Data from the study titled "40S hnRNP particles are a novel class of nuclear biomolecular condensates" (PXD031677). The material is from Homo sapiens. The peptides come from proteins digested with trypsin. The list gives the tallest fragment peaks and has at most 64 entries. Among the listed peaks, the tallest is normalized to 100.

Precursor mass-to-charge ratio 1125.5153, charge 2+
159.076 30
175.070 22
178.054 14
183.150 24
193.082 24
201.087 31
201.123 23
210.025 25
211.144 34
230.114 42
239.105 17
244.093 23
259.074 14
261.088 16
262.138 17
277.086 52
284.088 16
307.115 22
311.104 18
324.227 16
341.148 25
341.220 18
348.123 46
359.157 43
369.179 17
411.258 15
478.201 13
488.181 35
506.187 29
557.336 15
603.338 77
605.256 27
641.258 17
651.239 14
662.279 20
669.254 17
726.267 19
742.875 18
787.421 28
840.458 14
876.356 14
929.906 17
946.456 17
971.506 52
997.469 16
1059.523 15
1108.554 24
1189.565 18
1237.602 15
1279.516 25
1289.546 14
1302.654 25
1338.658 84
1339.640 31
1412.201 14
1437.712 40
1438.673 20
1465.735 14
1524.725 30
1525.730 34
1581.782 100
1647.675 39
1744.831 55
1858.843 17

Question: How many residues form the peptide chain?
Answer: Length: 22 residues.

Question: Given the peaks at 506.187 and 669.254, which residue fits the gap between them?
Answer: Subtraction gives 163.067, which matches the residue mass of tyrosine (Y) (163.063).

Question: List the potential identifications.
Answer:
- SAAEM[Oxidation]YGSVTEHPSPSPLLSSS | 0.99

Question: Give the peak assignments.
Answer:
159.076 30 b2
175.070 22 y2-H2O
178.054 14 ?
183.150 24 internal PL-CO
193.082 24 y2
201.087 31 internal AE
201.123 23 internal VT
210.025 25 ?
211.144 34 internal PL
230.114 42 b3
239.105 17 ?
244.093 23 ?
259.074 14 internal EM[Oxidation]-H2O
261.088 16 ?
262.138 17 ?
277.086 52 internal EM[Oxidation]
284.088 16 ?
307.115 22 ?
311.104 18 internal M[Oxidation]Y
324.227 16 internal PLL
341.148 25 b4-H2O
341.220 18 ?
348.123 46 internal AEM[Oxidation]
359.157 43 b4
369.179 17 internal PSPS
411.258 15 internal SPLL
478.201 13 ?
488.181 35 b5-H2O
506.187 29 b5
557.336 15 ?
603.338 77 y6
605.256 27 b6-CH4SO
641.258 17 a6
651.239 14 b6-H2O
662.279 20 b7-CH4SO
669.254 17 b6
726.267 19 b7
742.875 18 ?
787.421 28 y8
840.458 14 ?
876.356 14 ?
929.906 17 ?
946.456 17 y18++
971.506 52 y10
997.469 16 ?
1059.523 15 ?
1108.554 24 y11
1189.565 18 ?
1237.602 15 y12
1279.516 25 b12
1289.546 14 ?
1302.654 25 ?
1338.658 84 y13
1339.640 31 ?
1412.201 14 ?
1437.712 40 y14
1438.673 20 ?
1465.735 14 ?
1524.725 30 y15
1525.730 34 y15 M+1
1581.782 100 y16
1647.675 39 b16
1744.831 55 y17
1858.843 17 ?

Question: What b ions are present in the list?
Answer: b2, b3, b4, b5, b6, b7, b12 and b16.

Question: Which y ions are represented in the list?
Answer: y2, y6, y8, y10, y11, y12, y13, y14, y15, y16, y17 and y18.

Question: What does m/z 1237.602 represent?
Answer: m/z 1237.602 is assigned as y12, that is, the last 12 residues (EHPSPSPLLSSS), charge 1+.

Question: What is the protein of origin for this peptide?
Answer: Heterogeneous nuclear ribonucleoproteins C1/C2 (HNRNPC, P07910), residues 100 to 121.